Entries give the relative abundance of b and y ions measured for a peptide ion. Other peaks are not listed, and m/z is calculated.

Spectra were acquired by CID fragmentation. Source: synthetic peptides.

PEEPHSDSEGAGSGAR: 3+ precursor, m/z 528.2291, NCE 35
[
447.231|100 <y(5)>
575.290|86 <y(7)>
504.699|74 <b(9)^2>
614.271|72 <y(13)^2>
396.662|63 <b(7)^2>
356.145|44 <b(3)>
568.728|35 <b(11)^2>
518.268|33 <y(6)>
743.314|29 <y(15)^2>
791.364|29 <y(9)>
565.745|28 <y(12)^2>
227.103|24 <b(2)>
678.792|24 <y(14)^2>
792.316|23 <b(7)>
390.210|21 <y(4)>
295.632|18 <b(5)^2>
440.178|18 <b(8)^2>
590.257|15 <b(5)>
704.332|15 <y(8)>
993.423|15 <y(11)>
303.178|12 <y(3)>
453.699|12 <y(10)^2>
533.210|12 <b(10)^2>
339.148|10 <b(6)^2>
497.215|10 <y(11)^2>
906.391|10 <y(10)>
597.239|9 <b(12)^2>
704.784|9 <b(15)^2>
677.289|8 <b(6)>
1065.412|5 <b(10)>
288.148|4 <y(7)^2>
640.755|4 <b(13)^2>
669.266|4 <b(14)^2>
175.119|3 <y(1)>
259.638|3 <y(6)^2>
879.348|3 <b(8)>
1008.391|3 <b(9)>
352.670|1 <y(8)^2>
]

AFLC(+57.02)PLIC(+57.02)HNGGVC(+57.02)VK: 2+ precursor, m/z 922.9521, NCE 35
[
1353.677|100 <y(12)>
800.365|76 <b(14)^2>
677.342|70 <y(12)^2>
1030.456|69 <y(9)>
757.357|54 <y(13)^2>
813.899|49 <y(14)^2>
870.425|30 <y(8)>
849.899|28 <b(15)^2>
733.366|25 <y(7)>
815.448|25 <b(7)>
1143.540|23 <y(10)>
887.433|20 <y(15)^2>
1439.692|19 <b(13)>
619.323|16 <y(6)>
702.364|16 <b(6)>
1226.581|13 <b(10)>
406.212|12 <y(3)>
492.228|12 <b(4)>
720.350|11 <b(13)^2>
1112.538|11 <b(9)>
1513.707|10 <y(13)>
975.479|8 <b(8)>
1698.791|8 <b(15)>
562.302|7 <y(5)>
572.273|7 <y(10)^2>
589.280|7 <b(5)>
670.816|7 <b(12)^2>
332.197|6 <b(3)>
613.794|6 <b(10)^2>
628.816|6 <y(11)^2>
1256.624|6 <y(11)>
505.280|5 <y(4)>
1283.602|5 <b(11)>
1340.624|5 <b(12)>
1599.723|5 <b(14)>
556.773|4 <b(9)^2>
642.305|4 <b(11)^2>
435.716|2 <y(8)^2>
]

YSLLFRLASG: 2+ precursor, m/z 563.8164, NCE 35
[
650.362|100 <y(6)>
964.561|78 <b(8)>
763.446|45 <y(7)>
876.530|40 <y(8)>
503.294|33 <y(5)>
526.300|31 <b(9)^2>
477.271|30 <b(4)>
482.784|29 <b(8)^2>
364.187|16 <b(3)>
780.440|16 <b(6)>
893.524|14 <b(7)>
251.103|13 <b(2)>
438.769|12 <y(8)^2>
347.193|9 <y(4)>
963.562|7 <y(9)>
163.071|6 <y(2)>
624.339|6 <b(5)>
447.266|5 <b(7)^2>
234.108|3 <y(3)>
252.150|1 <y(5)^2>
]

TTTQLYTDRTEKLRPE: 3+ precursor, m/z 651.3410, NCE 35
[
875.460|100 <y(14)^2>
760.907|56 <y(12)^2>
704.365|41 <y(11)^2>
514.796|27 <y(8)^2>
824.936|20 <y(13)^2>
622.833|19 <y(10)^2>
572.309|11 <y(9)^2>
642.393|5 <y(5)>
545.293|4 <b(5)>
514.298|3 <y(4)>
854.455|3 <b(14)^2>
925.984|3 <y(15)^2>
203.103|2 <b(2)>
771.436|2 <y(6)>
872.484|2 <y(7)>
924.431|2 <b(8)>
432.209|1 <b(4)>
591.293|1 <b(10)^2>
902.981|1 <b(15)^2>
]

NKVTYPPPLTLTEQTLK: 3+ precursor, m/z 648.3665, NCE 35
[
669.387|100 <y(12)^2>
606.325|72 <b(5)>
719.393|60 <y(6)>
850.977|57 <y(15)^2>
791.927|55 <b(14)^2>
612.853|30 <b(11)^2>
620.861|30 <y(11)^2>
556.311|28 <b(10)^2>
505.787|26 <b(9)^2>
898.993|23 <b(16)^2>
618.346|21 <y(5)>
933.525|21 <y(8)>
245.155|19 <y(4)^2>
832.477|19 <y(7)>
842.451|17 <b(15)^2>
352.192|15 <b(6)^2>
400.719|15 <b(7)^2>
449.245|15 <b(8)^2>
663.377|13 <b(12)^2>
489.303|11 <y(4)>
703.377|11 <b(6)>
727.898|11 <b(13)^2>
750.919|11 <y(13)^2>
1010.567|11 <b(9)>
1143.662|11 <y(10)>
360.200|9 <y(6)^2>
443.261|9 <b(4)>
467.266|9 <y(8)^2>
342.214|6 <b(3)>
361.245|6 <y(3)>
416.742|6 <y(7)^2>
1046.609|6 <y(9)>
243.145|4 <b(2)>
572.335|4 <y(10)^2>
260.197|2 <y(2)>
523.808|2 <y(9)^2>
801.443|2 <y(14)^2>
1111.615|2 <b(10)>
]

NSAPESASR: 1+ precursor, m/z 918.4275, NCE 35
[
420.220|100 <y(4)>
646.315|45 <y(6)>
586.247|36 <b(6)>
717.353|29 <y(7)>
804.385|22 <y(8)>
657.284|11 <b(7)>
333.188|5 <y(3)>
499.215|4 <b(5)>
744.316|4 <b(8)>
262.151|2 <y(2)>
549.263|2 <y(5)>
273.119|1 <b(3)>
]